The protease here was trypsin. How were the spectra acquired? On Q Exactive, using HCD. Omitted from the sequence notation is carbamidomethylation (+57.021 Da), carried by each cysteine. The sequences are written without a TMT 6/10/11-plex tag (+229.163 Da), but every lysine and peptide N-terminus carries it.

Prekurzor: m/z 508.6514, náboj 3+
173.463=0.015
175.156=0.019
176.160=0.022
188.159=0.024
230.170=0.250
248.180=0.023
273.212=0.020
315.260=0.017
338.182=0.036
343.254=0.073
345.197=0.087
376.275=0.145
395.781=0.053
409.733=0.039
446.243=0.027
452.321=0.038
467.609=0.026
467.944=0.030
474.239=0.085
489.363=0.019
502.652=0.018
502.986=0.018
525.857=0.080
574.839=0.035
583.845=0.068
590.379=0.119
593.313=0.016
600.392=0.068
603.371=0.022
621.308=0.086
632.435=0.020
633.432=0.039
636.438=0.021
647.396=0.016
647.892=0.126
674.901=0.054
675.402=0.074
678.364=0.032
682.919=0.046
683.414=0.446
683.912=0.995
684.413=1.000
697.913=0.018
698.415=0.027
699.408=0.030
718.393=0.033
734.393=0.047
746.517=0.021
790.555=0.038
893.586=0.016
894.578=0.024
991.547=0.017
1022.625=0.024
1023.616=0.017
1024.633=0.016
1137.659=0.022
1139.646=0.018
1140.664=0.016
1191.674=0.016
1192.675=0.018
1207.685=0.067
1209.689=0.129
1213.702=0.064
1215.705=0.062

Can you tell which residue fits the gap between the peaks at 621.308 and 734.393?
Subtraction gives 113.085, which matches the residue mass of leucine or isoleucine (L/I) (113.084).

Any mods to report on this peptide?
No modification to report.

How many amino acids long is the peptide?
The peptide is 7 residues long.

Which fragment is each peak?
y1 +K = 376.28; y3 +GK = 790.56; y3++ = 395.78; y4++ +I = 452.32; y5++ +F = 525.86; y6++ +E = 590.38; b1 +D = 345.20; b2 +E = 474.24; b3 +F = 621.31; b4 +I = 734.39; b6++ +GK = 574.84; a2 = 446.24; a3 = 593.31; prec-H2O+++ = 502.65; cleaved tag = 230.17; prec-H2O+++ 13C = 502.99

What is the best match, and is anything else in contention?
DEFIGKK
Estimated confidence: confident

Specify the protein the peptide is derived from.
Triosephosphate isomerase, chloroplastic (TIM, Q9SKP6), residues 166 to 172.

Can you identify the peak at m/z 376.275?
m/z: 376.275 | Ion: y1 | Description: the last residue (K), charge 1+